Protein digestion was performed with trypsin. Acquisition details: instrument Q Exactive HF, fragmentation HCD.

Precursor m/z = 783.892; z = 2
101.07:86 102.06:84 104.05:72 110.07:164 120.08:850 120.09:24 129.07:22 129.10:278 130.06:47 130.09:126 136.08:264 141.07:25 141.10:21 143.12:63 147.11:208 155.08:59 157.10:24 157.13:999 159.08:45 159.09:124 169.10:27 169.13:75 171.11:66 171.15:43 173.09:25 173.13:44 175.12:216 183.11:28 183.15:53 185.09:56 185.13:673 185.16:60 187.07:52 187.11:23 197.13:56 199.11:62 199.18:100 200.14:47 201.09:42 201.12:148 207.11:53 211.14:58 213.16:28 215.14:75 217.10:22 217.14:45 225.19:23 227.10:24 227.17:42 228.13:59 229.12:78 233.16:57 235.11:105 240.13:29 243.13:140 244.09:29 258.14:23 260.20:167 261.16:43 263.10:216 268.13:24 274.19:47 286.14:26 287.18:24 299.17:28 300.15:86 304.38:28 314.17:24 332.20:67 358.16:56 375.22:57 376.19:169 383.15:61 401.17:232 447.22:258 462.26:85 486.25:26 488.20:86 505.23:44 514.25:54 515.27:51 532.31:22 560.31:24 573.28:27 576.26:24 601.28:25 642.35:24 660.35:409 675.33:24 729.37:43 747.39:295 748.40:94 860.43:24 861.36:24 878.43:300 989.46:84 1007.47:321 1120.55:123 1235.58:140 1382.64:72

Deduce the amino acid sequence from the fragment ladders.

The precursor's neutral mass is 1565.769 Da, given m/z 783.892 and charge 2+.

Take water plus a proton (19.018) as the start and read the y series from the C-terminus:
y1 147.11: +128.09 = K
y2 260.20: +113.09 = L/I
y3 375.22: +115.02 = D
y4 462.26: +87.04 = S
y6 660.35: +198.09 = maybe P + T; order not shown
y7 747.39: +87.04 = S
y8 878.43: +131.04 = M
y9 1007.47: +129.04 = E
y10 1120.55: +113.08 = L/I
y11 1235.58: +115.03 = D
y12 1382.64: +147.06 = F
Gap from the last y ion to MH+: 184.14 = maybe A + L/I; order not shown

b ions in order from the N-terminus, measured from a proton (1.007):
b2 185.13: +184.12 = maybe A + L/I; order not shown
b3 332.20: +147.07 = F
b4 447.22: +115.02 = D
b5 560.31: +113.09 = L/I

Result: (184.12 Da)FDLEMS(198.09 Da)SDLK, incomplete where a mass is shown. I and L are not distinguished.

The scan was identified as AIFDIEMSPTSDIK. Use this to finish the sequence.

AI accounts for the 184.12 gap (calc. 184.121).
PT accounts for the 198.09 gap (calc. 198.100).
The peptide's calculated mass is 1565.765 Da.

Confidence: 0.99
Peak labels: 102.06 E immonium, 104.05 M immonium, 120.08 F immonium, 129.10 y1-H2O, 130.09 y1-NH3, 147.11 y1, 157.10 internal SP-CO, 157.13 a2, 171.11 internal PT-CO, 185.09 internal SP, 185.13 b2, 199.11 internal PT, 201.12 internal DI-CO, 215.14 internal IE-CO, 229.12 internal DI, 233.16 internal IF-CO, 235.11 internal FD-CO, 243.13 internal IE, 260.20 y2, 261.16 internal IF, 263.10 internal FD, 268.13 internal SPT-H2O, 286.14 internal SPT, 332.20 b3, 358.16 internal DIE, 375.22 y3, 376.19 internal IFD, 401.17 internal PTSD, 447.22 b4, 462.26 y4, 505.23 internal FDIE, 514.25 internal PTSDI, 532.31 a5, 560.31 b5, 642.35 y6-H2O, 660.35 y6, 729.37 y7-H2O, 747.39 y7, 878.43 y8, 989.46 y9-H2O, 1007.47 y9, 1120.55 y10, 1235.58 y11, 1382.64 y12